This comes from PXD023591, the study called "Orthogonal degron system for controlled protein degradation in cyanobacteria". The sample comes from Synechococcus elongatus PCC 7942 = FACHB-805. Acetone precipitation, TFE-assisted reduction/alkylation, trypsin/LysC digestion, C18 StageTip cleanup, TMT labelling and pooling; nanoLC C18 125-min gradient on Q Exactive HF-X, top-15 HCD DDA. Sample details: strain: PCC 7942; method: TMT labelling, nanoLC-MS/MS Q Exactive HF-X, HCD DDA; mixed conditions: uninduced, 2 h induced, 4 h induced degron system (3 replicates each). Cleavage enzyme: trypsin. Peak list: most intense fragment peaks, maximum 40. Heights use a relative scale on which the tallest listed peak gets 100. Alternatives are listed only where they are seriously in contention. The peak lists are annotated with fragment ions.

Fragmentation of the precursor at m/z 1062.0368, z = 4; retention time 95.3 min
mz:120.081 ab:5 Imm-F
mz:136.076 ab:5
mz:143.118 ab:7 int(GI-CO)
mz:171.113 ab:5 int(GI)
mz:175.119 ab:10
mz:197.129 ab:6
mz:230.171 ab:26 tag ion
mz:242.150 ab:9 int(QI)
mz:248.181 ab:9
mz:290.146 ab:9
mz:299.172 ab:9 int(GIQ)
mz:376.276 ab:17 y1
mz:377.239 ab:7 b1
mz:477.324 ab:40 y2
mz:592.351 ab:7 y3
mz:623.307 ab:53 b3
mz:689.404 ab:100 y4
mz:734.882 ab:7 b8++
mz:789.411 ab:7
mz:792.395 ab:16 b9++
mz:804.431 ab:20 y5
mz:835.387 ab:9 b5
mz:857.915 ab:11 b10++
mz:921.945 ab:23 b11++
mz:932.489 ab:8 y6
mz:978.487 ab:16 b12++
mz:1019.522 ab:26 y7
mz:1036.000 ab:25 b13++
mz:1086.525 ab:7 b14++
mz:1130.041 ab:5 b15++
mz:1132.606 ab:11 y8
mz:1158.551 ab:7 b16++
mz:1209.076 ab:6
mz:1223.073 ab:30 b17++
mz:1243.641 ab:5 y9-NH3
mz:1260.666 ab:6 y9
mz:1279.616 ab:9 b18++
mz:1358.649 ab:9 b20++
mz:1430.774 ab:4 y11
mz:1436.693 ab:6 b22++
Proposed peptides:
1. [TMT6plex]-FMDPDEFK[TMT6plex]DMQIDTSGELTGVGIQLSQDPDTK[TMT6plex] (0.99)
Calculated monoisotopic mass: 4244.1113 Da
Precursor mass error: +1.6 ppm
Explained intensity: 91%
Bonds covered: 26 of 31
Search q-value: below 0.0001
Protein match: Carboxyl-terminal-processing protease (Synpcc7942_0712, Q31QC5)
Residues: 103-134
Order not shown by the fragments: M2-D3, P4-D5, E6-K8, T19-G20